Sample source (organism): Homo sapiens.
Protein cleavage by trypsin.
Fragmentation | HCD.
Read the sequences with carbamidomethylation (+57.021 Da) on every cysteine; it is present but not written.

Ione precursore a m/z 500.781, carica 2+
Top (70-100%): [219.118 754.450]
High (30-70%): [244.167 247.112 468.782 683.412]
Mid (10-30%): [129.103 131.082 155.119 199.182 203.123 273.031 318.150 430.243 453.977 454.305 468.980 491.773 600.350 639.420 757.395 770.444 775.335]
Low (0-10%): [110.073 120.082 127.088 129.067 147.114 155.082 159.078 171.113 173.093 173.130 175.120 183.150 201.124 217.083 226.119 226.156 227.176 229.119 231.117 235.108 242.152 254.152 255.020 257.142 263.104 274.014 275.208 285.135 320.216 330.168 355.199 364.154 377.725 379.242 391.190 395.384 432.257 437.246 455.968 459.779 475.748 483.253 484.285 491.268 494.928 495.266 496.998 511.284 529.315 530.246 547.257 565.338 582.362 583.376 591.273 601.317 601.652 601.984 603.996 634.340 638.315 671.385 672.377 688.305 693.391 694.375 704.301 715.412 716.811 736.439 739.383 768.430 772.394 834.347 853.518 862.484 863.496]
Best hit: M[Oxidation]VATQPIPK (99%)
Modified residues: oxidation on M1; Molecular formula: C44H77N11O13S; Protein match: N-lysine methyltransferase SETD6 (SETD6, Q8TBK2); Observed mass: 999.547 Da; Residues whose order the peaks leave open: P6-I7
Annotation: 147.114 = y1+; 244.167 = y2+; 454.305 = y4+; 582.362 = y5+; 683.412 = y6+; 754.450 = y7+; 377.725 = y7++; 853.518 = y8+; 247.112 = b2+; 318.150 = b3+; 547.257 = b5+; 757.395 = b7+; 129.103 = y1-H2O+; 226.156 = y2-H2O+; 565.338 = y5-NH3+; 736.439 = y7-H2O+; 254.152 = b3-CH4SO+; 355.199 = b4-CH4SO+; 739.383 = b7-H2O+; 219.118 = a2+; 468.782 = parent-CH4SO++; 491.773 = parent-H2O++; 155.082 = AT-H2O internal; 171.113 = VA internal; 173.093 = AT internal; 226.119 = QP internal